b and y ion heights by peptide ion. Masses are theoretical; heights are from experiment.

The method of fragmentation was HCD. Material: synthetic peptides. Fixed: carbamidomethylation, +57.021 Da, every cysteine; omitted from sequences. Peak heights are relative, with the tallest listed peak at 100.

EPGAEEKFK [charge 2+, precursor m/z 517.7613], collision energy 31
147.11: 49 <y1>
227.10: 4 <b2>
284.12: 1 <b3>
294.18: 56 <y2>
340.68: 4 <y5^2+>
355.16: 2 <b4>
376.20: 14 <y6^2+>
404.71: 59 <y7^2+>
422.28: 40 <y3>
453.24: 71 <y8^2+>
484.20: 2 <b5>
551.32: 65 <y4>
613.25: 1 <b6>
680.36: 86 <y5>
741.34: 3 <b7>
751.40: 14 <y6>
808.42: 100 <y7>
888.41: 9 <b8>
905.47: 3 <y8>

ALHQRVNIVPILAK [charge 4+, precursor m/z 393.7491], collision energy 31
147.11: 17 <y1>
185.13: 5 <b2>
218.15: 15 <y2>
271.19: 6 <y5^2+>
303.68: 3 <b5^2+>
322.19: 7 <b3>
331.23: 21 <y3>
353.21: 7 <b6^2+>
410.23: 100 <b7^2+>
444.32: 4 <y4>
450.25: 1 <b4>
463.29: 2 <y12^3+>
466.77: 39 <b8^2+>
516.31: 8 <b9^2+>
541.37: 31 <y5>
564.84: 1 <b10^2+>
606.35: 1 <b5>
705.42: 2 <b6>
713.44: 8 <b13^2+>
819.46: 19 <b7>
932.54: 3 <b8>
1031.61: 1 <b9>

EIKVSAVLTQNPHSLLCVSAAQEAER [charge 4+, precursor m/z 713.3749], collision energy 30
175.12: 19 <y1>
243.13: 3 <b2>
304.16: 7 <y2>
316.65: 3 <y5^2+>
352.17: 4 <y6^2+>
371.23: 7 <b3>
375.20: 24 <y3>
470.30: 12 <b4>
471.29: 4 <b9^2+>
504.24: 42 <y4>
628.37: 3 <b6>
632.30: 67 <y5>
693.04: 4 <b19^3+>
703.34: 100 <y6>
727.43: 17 <b7>
752.91: 7 <b14^2+>
774.37: 60 <y7>
785.89: 7 <y14^2+>
794.40: 2 <y22^3+>
809.45: 20 <b15^2+>
840.52: 8 <b8>
861.41: 94 <y8>
865.99: 38 <b16^2+>
946.01: 28 <b17^2+>
960.47: 22 <y9>
995.54: 8 <b18^2+>
1005.99: 20 <y18^2+>
1120.51: 4 <y10>

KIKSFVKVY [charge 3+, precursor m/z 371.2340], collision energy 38
182.08: 100 <y1>
242.19: 36 <b2>
281.15: 27 <y2>
370.28: 4 <b3>
409.24: 76 <y3>
416.28: 3 <b7^2+>
435.76: 8 <y7^2+>
508.31: 18 <y4>
604.38: 2 <b5>
655.38: 5 <y5>
703.45: 9 <b6>
742.41: 10 <y6>
870.51: 3 <y7>

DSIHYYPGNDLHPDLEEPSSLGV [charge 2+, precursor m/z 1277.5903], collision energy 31
175.11: 2 <y2>
203.07: 1 <b2>
288.19: 2 <y3>
316.15: 1 <b3>
375.22: 3 <y4>
453.21: 100 <b4>
462.26: 1 <y5>
559.31: 60 <y6>
616.27: 100 <b5>
688.35: 6 <y7>
706.82: 2 <b12^2+>
755.34: 1 <b13^2+>
779.34: 60 <b6>
812.85: 3 <b14^2+>
817.39: 1 <y8>
869.40: 2 <b15^2+>
876.39: 1 <b7>
888.43: 1 <y17^2+>
930.48: 1 <y9>
933.41: 2 <b8>
933.92: 6 <b16^2+>
998.44: 15 <b17^2+>
1046.97: 2 <b18^2+>
1047.45: 4 <b9>
1090.48: 3 <b19^2+>
1120.02: 6 <y20^2+>
1134.00: 3 <b20^2+>
1142.56: 24 <y11>
1162.48: 10 <b10>
1176.56: 3 <y21^2+>
1190.54: 4 <b21^2+>
1219.05: 3 <b22^2+>
1220.08: 1 <y22^2+>
1275.56: 8 <b11>
1279.62: 6 <y12>
1392.70: 6 <y13>
1412.62: 23 <b12>
1507.73: 1 <y14>
1509.68: 1 <b13>
1621.77: 1 <y15>
1624.70: 3 <b14>
1678.79: 2 <y16>
1737.79: 1 <b15>
1775.84: 21 <y17>
1866.83: 3 <b16>
1938.91: 7 <y18>
1995.87: 4 <b17>